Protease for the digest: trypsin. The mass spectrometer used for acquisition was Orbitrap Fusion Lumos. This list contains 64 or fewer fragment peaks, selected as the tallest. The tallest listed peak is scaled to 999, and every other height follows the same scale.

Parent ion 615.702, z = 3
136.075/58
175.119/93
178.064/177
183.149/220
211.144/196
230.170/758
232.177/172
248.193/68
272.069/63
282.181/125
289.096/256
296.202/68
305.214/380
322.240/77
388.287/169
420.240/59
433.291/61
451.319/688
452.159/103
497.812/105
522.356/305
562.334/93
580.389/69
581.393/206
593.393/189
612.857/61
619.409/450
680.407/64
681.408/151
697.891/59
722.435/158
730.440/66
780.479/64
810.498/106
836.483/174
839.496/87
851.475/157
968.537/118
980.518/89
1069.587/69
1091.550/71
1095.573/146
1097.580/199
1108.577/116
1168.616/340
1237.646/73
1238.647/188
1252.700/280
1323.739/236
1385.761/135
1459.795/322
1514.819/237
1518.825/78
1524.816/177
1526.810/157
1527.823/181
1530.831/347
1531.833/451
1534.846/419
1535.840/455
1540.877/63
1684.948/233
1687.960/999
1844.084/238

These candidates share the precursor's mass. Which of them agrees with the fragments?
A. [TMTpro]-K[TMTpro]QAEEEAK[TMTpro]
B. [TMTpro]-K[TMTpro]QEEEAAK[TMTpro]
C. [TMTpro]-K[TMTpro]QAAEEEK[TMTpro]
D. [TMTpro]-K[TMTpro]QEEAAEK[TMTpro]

B. b and y ions with a match: 7 for A, 13 for B, 5 for C and 9 for D.

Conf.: 99%
Peaks accounted for: 305.21 is intact tag; 433.29 is b2²⁺; 451.32 is y1; 497.81 is b3²⁺; 522.36 is y2; 562.33 is b4²⁺; 593.39 is y3; 697.89 is b7²⁺; 722.44 is y4; 851.48 is y5; 980.52 is y6; 1091.55 is y7-NH3; 1108.58 is y7; 1252.70 is b5; 1323.74 is b6